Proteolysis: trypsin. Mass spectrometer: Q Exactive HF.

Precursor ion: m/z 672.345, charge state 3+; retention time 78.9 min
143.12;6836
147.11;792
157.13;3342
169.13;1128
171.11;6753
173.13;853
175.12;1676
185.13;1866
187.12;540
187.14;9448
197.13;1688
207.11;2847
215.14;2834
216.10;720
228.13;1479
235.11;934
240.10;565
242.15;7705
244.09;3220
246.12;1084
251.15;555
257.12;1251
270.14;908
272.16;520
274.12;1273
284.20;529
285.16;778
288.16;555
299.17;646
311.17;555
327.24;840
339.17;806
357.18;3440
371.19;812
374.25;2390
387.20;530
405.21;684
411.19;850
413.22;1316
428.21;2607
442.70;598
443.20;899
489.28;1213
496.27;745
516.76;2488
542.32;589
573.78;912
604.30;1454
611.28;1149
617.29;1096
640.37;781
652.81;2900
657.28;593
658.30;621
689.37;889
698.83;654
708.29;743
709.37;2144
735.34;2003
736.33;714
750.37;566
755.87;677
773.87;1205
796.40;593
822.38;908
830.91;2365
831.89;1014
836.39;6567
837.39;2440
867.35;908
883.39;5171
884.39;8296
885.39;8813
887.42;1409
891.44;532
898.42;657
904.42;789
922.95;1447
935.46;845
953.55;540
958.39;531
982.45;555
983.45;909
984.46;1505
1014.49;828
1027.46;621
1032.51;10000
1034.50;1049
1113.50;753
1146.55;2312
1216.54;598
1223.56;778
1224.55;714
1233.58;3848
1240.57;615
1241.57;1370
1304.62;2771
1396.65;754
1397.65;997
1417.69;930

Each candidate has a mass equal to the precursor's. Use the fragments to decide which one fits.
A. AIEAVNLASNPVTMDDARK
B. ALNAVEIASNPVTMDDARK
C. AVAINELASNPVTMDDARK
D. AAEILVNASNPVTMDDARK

Selected: C, AVAINELASNPVTMDDARK. The matched b and y ions number 18 for A, 20 for B, 22 for C and 15 for D.

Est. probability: 99%
Peaks accounted for: a2 143.12, y1 147.11, int. AI-28 157.13, int. PV-28 169.13, b2 171.11, int. AI 185.13, int. PV 197.13, int. NE-28 216.10, int. IN 228.13, b3 242.15, int. NE 244.09, int. VAI 284.20, int. AIN 299.17, int. NPV 311.17, int. INE-18 339.17, int. INE 357.18, y3 374.25, int. AINE 428.21, y4 489.28, y9^2 516.76, y10^2 573.78, y5 604.30, y11^2 617.29, y12^2 652.81, y13^2 709.37, y6 735.34, y14^2 773.87, y15-17^2 822.38, y15^2 830.91, y7 836.39, y17^2 922.95, y8 935.46, y9-18 1014.49, y9 1032.51, y10 1146.55, y11-17 1216.54, y11 1233.58, y12 1304.62, y13 1417.69